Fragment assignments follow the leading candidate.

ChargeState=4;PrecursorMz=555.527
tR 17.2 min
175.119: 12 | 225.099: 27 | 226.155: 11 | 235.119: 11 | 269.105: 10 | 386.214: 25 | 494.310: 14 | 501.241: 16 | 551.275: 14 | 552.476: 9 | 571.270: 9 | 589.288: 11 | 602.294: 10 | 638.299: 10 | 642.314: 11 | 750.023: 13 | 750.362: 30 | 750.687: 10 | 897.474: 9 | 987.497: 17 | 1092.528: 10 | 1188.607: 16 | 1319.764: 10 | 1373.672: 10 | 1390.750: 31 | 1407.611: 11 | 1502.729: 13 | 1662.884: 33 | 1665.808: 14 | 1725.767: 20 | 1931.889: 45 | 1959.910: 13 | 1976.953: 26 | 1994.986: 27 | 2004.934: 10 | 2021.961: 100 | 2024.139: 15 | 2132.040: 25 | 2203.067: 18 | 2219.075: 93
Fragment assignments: 494.310 (y(4)), 897.474 (y(7) +HEH), 1373.672 (y(11)), 1994.986 (y(16)), 2132.040 (y(17) +H), 225.099 (b(2) +SH), 589.288 (b(5) +LNH), 1725.767 (b(14)), 1959.910 (b(16) +PH), 1976.953 (y(16)-H2O), 571.270 (b(5)-H2O), 1931.889 (a(16)), 551.275 (p-NH3++++), 2219.075 (p)
Proposed peptides:
* SHLNHEKEEFAHEHPHLK 90%
Formula: C98H143N31O29
Calculated monoisotopic mass: 2218.0668 Da
Intensity explained: 42%
Bond coverage: 7 of 17
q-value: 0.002
Protein: Malic enzyme (LOC113108156, A0A6P6PZS2)
Measured neutral mass: 2218.079 Da
Order taken from the database: L3-H5, E6-K7, E8-A11, H12-H14, P15-H16, L17-K18

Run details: Sample: Carassius carassius. Experimental condition: material: brain; extract: phosphopeptides (TiO2 enrichment). Enzymatic digestion was performed using trypsin. What were the spectra measured on? Q Exactive.